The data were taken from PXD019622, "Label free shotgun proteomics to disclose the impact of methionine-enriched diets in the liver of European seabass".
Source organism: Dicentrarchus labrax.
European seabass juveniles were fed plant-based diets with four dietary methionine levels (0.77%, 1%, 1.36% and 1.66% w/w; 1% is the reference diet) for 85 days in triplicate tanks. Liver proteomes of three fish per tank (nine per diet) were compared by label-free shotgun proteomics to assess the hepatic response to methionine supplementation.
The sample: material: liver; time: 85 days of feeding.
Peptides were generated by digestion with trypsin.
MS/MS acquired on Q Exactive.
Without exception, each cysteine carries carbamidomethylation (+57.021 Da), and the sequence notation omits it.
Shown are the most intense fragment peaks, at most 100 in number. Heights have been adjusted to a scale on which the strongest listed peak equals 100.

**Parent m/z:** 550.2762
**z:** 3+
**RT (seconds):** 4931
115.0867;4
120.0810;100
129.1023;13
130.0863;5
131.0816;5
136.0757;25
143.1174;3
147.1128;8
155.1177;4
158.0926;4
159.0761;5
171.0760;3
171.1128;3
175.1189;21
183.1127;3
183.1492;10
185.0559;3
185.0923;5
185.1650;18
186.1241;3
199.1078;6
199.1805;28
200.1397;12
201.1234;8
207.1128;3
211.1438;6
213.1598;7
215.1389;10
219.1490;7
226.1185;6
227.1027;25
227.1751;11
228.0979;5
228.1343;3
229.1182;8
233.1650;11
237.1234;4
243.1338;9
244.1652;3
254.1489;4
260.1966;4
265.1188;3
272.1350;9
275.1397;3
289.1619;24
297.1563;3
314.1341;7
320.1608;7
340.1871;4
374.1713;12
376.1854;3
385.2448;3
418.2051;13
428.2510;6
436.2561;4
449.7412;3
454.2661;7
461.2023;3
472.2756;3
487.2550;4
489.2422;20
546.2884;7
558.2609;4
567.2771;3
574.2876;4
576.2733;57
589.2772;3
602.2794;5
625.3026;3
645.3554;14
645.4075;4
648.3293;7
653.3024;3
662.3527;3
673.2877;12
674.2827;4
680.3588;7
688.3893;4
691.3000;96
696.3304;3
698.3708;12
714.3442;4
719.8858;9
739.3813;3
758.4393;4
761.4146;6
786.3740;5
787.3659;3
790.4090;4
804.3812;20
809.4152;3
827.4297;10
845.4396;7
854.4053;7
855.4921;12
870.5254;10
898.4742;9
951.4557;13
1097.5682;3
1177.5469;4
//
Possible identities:
1. ILGTSPEFIDSAENR, 99%
PTMs: none; Formula: C71H113N19O26; Mass error: -2.2 ppm; Bond coverage: 11 of 14; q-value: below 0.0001; From protein: Multifunctional protein CAD (cad, A0A8C4HKD8); Protein positions: 1044-1058; Species: Dicentrarchus labrax; Order taken from the database: G3-T4, P6-E7
Peak labels: Imm-F at 120.0810; int. GT-28 at 131.0816; int. LG-28 at 143.1174; y1-17 at 158.0926; int. GT at 159.0761; int. LG at 171.1128; y1 at 175.1189; int. SP at 185.0923; int. PE-28 at 199.1078; a2 at 199.1805; int. ID-28 at 201.1234; int. PE at 227.1027; b2 at 227.1751; int. ID at 229.1182; y2-17 at 272.1350; y2 at 289.1619; int. SPE at 314.1341; int. PEF at 374.1713; int. FID at 376.1854; b4 at 385.2448; y3 at 418.2051; b5-18 at 454.2661; int. SPEF at 461.2023; b5 at 472.2756; int. PEFI at 487.2550; y4 at 489.2422; y5-18 at 558.2609; y5 at 576.2733; y10^2+ at 589.2772; int. PEFID at 602.2794; y6-18 at 673.2877; b7-18 at 680.3588; y6 at 691.3000; b7 at 698.3708; y7-18 at 786.3740; y7 at 804.3812; b8-18 at 827.4297; b8 at 845.4396; y8 at 951.4557; y10 at 1177.5469